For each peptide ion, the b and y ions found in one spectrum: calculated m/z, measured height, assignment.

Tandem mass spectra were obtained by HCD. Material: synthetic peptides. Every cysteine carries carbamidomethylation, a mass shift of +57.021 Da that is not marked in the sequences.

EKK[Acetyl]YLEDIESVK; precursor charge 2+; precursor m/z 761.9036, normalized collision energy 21
147.113 : 17 y1
258.145 : 15 b2
333.213 : 18 y3
428.250 : 52 b3
462.256 : 8 y4
575.340 : 22 y5
591.314 : 19 b4
633.335 : 9 y10^2
690.367 : 17 y6
697.382 : 38 y11^2
819.409 : 25 y7
932.494 : 43 y8
948.467 : 28 b7
1095.557 : 100 y9
1190.594 : 17 b9
1265.662 : 76 y10
1376.694 : 7 b11

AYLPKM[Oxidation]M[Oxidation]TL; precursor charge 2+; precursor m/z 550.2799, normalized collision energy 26
132.102 : 2 y1
233.150 : 3 y2
235.108 : 78 b2
348.192 : 16 b3
376.688 : 15 y6^2
433.230 : 25 y7^2
484.733 : 2 b8^2
527.220 : 3 y4
655.315 : 3 y5
752.368 : 100 y6
865.452 : 20 y7
867.410 : 2 b7
968.458 : 2 b8

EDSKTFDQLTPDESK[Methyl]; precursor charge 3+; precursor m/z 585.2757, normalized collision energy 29
161.128 : 2 y1
245.077 : 2 b2
248.160 : 14 y2
295.145 : 27 y5^2
345.669 : 10 y6^2
377.203 : 13 y3
476.206 : 3 b8^2
492.230 : 11 y4
561.251 : 1 b5
583.272 : 4 b10^2
589.283 : 100 y5
690.330 : 48 y6
708.320 : 1 b6
755.375 : 4 y13^2
803.415 : 12 y7
823.347 : 5 b7
951.405 : 13 b8
1046.500 : 5 y9
1064.490 : 3 b9

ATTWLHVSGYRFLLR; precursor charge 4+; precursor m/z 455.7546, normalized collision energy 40
173.092 : 16 b2
175.119 : 72 y1
288.203 : 8 y2
352.732 : 1 y5^2
401.287 : 7 y3
416.572 : 44 y10^3
434.264 : 2 y6^2
454.266 : 5 y11^3
462.774 : 9 y7^2
506.290 : 73 y8^2
516.293 : 2 y12^3
548.355 : 15 y4
555.825 : 89 y9^2
624.354 : 100 y10^2
680.896 : 71 y11^2
710.362 : 1 b6
773.936 : 13 y12^2
823.446 : 2 b14^2
824.460 : 2 y13^2
924.541 : 2 y7
1011.573 : 5 y8
1110.642 : 2 y9

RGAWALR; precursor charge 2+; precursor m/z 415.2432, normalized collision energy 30
175.119 : 100 y1
285.167 : 1 b3
288.203 : 3 y2
359.240 : 6 y3
471.246 : 14 b4
542.283 : 71 b5
545.319 : 12 y4
616.357 : 12 y5
655.367 : 41 b6
673.378 : 58 y6

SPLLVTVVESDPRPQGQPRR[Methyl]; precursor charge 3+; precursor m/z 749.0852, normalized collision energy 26
185.092 : 2 b2
189.135 : 2 y1
298.176 : 9 b3
411.260 : 10 b4
510.329 : 9 b5
553.320 : 100 y9^2
611.376 : 2 b6
654.350 : 3 y11^2
718.871 : 7 y12^2
768.406 : 19 y13^2
809.513 : 3 b8
817.940 : 11 y14^2
868.464 : 35 y15^2
917.998 : 28 y16^2
938.556 : 2 b9
974.540 : 10 y17^2
1029.061 : 3 b19^2
1031.082 : 3 y18^2
1140.615 : 14 b11